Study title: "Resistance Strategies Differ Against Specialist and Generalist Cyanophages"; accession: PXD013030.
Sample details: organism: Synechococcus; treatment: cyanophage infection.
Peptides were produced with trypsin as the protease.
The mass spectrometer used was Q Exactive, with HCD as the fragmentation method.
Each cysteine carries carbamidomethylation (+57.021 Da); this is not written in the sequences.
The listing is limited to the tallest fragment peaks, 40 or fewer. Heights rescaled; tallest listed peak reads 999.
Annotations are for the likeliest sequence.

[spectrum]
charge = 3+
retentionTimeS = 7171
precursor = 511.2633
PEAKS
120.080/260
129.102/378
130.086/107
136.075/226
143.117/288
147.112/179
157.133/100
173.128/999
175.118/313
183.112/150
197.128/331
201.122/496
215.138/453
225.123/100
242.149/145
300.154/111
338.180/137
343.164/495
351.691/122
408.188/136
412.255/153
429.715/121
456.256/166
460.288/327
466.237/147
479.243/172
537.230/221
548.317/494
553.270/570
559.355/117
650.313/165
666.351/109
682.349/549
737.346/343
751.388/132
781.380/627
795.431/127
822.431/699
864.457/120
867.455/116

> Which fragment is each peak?
147.11 [y1+], 408.19 [y3+], 537.23 [y4+], 650.31 [y5+], 737.35 [y6+], 456.26 [b4+], 682.35 [b6+], 795.43 [b7+], 129.10 [y1-H2O+], 130.09 [y1-NH3+], 864.46 [b8-H2O+]

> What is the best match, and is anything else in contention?
LRDAPELSLETCK (firm, 99%)

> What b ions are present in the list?
b4, b6 and b7.